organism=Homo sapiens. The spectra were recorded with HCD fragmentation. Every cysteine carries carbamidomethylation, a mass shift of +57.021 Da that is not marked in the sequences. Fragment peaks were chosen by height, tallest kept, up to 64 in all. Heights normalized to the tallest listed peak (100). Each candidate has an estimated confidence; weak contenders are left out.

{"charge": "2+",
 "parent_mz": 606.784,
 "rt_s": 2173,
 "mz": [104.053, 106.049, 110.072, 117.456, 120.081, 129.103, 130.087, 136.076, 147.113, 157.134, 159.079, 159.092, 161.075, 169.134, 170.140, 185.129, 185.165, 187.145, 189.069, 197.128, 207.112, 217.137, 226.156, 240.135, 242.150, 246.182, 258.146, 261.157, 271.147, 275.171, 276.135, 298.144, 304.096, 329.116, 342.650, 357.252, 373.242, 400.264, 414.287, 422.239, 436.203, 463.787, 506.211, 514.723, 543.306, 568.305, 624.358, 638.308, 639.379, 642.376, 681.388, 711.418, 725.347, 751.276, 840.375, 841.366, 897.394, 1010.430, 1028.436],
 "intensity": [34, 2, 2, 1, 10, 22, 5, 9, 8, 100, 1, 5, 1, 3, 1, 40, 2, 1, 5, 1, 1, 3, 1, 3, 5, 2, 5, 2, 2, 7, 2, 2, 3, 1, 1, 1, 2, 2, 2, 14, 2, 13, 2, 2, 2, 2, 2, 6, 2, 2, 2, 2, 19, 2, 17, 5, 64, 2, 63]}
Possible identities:
1. AIMGN[+0.9840]SSEFQK, probability 99%
Formula: C51H81N13O19S
Calculated monoisotopic mass: 1211.5492 Da
Backbone bonds with an ion: 8 of 10
Source protein: ER degradation-enhancing alpha-mannosidase-like protein 1 (EDEM1, Q92611)
Residues: 194-204
Taxon: Homo sapiens
Neutral mass: 1211.553 Da
Order taken from the database: A1-I2, S7-E8
Ions assigned: 104.053 -> imm M, 120.081 -> imm F, 129.103 -> y1-H2O, 130.087 -> y1-NH3, 147.113 -> y1, 157.134 -> a2, 161.075 -> internal-MG-CO, 185.129 -> b2, 189.069 -> internal-MG, 258.146 -> y2-NH3, 275.171 -> y2, 276.135 -> internal-FQ, 304.096 -> internal-MGN[+0.9840], 422.239 -> y3, 506.211 -> y9-NH3++, 514.723 -> y9++, 638.308 -> y5, 725.347 -> y6, 840.375 -> y7, 897.394 -> y8, 1010.430 -> y9-H2O, 1028.436 -> y9